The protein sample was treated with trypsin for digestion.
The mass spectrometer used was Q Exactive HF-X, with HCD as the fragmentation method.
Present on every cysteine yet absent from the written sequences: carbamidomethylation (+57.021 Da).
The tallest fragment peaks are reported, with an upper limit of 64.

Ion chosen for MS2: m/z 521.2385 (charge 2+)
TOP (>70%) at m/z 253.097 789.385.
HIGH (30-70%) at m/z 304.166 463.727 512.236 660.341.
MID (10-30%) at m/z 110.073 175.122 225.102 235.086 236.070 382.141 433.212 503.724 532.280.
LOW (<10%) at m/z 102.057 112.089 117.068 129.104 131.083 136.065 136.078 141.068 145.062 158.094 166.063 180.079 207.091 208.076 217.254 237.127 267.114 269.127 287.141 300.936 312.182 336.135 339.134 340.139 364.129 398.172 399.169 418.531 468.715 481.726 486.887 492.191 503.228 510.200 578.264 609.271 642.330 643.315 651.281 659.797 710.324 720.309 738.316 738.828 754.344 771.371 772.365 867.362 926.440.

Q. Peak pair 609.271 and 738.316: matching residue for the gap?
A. Between the peaks lies a gap of 129.045, matching glutamate (E), for which the residue mass is 129.043.

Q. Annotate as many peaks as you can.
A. 175.12 y1; 304.17 y2; 433.21 y3; 532.28 y4; 660.34 y5; 789.39 y6; 926.44 y7; 463.73 y7^2; 253.10 b2; 382.14 b3; 510.20 b4; 609.27 b5; 738.32 b6; 867.36 b7; 158.09 y1-17; 287.14 y2-17; 642.33 y5-18; 643.32 y5-17; 771.37 y6-18; 772.37 y6-17; 235.09 b2-18; 364.13 b3-18; 492.19 b4-18; 720.31 b6-18; 225.10 a2; 710.32 a6; 512.24 precursor-18^2; 267.11 int(HE); 102.06 imm. E; 110.07 imm. H; 112.09 imm. R-17

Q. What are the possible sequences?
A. DHEQVEER - almost certain

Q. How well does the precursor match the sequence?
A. With a calculated m/z of 521.2334, the error comes to +9.7 ppm.

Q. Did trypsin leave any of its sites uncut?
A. Missed cleavages: none.

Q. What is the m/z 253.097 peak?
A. The annotation at m/z 253.097 is b2, which stands for the first 2 residues (DH), charge 1+.

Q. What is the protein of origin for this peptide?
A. Large ribosomal subunit assembly factor BipA (typA, A0A1D2L7H3, Brochothrix thermosphacta), residues 36 to 43.